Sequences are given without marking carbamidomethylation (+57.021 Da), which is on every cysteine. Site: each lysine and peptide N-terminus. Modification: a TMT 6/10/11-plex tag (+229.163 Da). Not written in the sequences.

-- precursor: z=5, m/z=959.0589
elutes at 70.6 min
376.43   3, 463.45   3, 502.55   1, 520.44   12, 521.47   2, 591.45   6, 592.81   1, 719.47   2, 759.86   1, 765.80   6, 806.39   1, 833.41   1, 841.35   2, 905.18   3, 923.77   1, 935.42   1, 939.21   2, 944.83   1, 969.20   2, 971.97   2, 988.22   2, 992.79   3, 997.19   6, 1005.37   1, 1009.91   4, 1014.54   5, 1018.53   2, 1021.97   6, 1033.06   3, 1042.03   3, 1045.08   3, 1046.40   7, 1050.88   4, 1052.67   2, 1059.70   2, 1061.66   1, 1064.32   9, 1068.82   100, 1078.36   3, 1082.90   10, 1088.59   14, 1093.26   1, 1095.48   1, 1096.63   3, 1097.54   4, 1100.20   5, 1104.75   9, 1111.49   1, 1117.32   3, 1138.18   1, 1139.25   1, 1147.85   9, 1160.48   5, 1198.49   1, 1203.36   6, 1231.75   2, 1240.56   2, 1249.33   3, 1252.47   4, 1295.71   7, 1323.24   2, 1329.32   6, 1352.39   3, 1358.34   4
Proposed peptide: MQVDQEEPHVEEQQQQTPAENKAESEEM[Oxidation]ETSQAGSK isolated at M+1 (confidence 0.85); else anything else (confidence 0.15)
Modifications: oxidation on M28; Monoisotopic mass: 4789.2539 Da; From protein: Heat shock 70 kDa protein 4 (HSPA4, P34932); Position in protein: 522-557; Species: Homo sapiens; Residues the ladder does not order: M1-Q15, Q16-T17, P18-E24, S25-Q32
Interpreted peaks: 376.43: y1 +K | 463.45: y2 +S | 520.44: y3 +G | 591.45: y4 +A | 1249.33: y19^2+ | 1033.06: b15^2+ | 1147.85: b17^2+ +QT | 1088.59: b24^3+ | 1018.53: y8-18 | 521.47: y3 isotope

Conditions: Sample origin: Homo sapiens. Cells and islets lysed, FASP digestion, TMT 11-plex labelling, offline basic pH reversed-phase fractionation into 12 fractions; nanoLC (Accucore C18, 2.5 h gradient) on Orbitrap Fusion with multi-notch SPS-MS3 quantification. The sample: run type: fraction series; material: hiPSC-derived pancreatic endocrine cells and adult pancreatic islets (mixed in TMT pool); extract: basic pH reversed-phase peptide fraction. Protein cleavage by trypsin. The spectra come from Orbitrap Fusion, and fragmentation was by CID. The fragment scans are low resolution (about ±0.5 m/z).